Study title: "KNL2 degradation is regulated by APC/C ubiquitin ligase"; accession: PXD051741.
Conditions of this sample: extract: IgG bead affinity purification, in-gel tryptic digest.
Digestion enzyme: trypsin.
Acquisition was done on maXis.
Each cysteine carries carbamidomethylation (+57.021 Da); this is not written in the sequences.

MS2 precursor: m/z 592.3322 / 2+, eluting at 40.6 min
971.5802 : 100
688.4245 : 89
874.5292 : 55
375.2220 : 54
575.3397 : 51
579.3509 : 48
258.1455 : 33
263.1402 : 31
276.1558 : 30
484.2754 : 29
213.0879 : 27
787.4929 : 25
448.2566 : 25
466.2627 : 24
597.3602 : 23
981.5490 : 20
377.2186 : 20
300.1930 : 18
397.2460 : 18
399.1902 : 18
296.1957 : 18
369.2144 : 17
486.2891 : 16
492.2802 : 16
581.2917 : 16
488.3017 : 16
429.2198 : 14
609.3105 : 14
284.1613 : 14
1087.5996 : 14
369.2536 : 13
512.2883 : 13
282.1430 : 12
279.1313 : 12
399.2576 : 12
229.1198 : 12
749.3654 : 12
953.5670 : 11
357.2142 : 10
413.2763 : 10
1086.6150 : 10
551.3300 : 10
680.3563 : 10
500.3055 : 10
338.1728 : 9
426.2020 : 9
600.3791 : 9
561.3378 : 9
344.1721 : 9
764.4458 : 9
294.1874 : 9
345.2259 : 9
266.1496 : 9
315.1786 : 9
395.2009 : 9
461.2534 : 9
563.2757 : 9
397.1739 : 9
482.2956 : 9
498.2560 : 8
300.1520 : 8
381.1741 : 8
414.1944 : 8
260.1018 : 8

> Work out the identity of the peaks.
b2 213.0879; internal VE 229.1198; y2-H2O 258.1455; internal PSV-H2O 266.1496; y2 276.1558; a3 282.1430; internal PSV 284.1613; internal SVL 300.1930; y3-H2O 357.2142; y3 375.2220; b4 397.1739; internal PSVL 397.2460; internal DPSV 399.1902; internal VLSI 413.2763; internal PSVLS 484.2754; y9(2+) 486.2891; y4 488.3017; y5 575.3397; internal PSVLSI 597.3602; y6 688.4245; y7 787.4929; y8 874.5292; y9-H2O 953.5670; y9 971.5802; y10 1086.6150

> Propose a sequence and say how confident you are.
PDPSVLSIVEK (confidence 99%)

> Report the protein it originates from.
Peroxisomal fatty acid beta-oxidation multifunctional protein AIM1 (AIM1, Q9ZPI6), residues 593 to 603; it is shared, with other genes numbering 1.

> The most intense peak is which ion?
m/z 971.5802 is y9: the last 9 residues (PSVLSIVEK), charge 1+.

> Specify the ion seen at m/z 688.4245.
m/z 688.4245, ion y6, the last 6 residues (LSIVEK), charge 1+.

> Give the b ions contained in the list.
b2 and b4.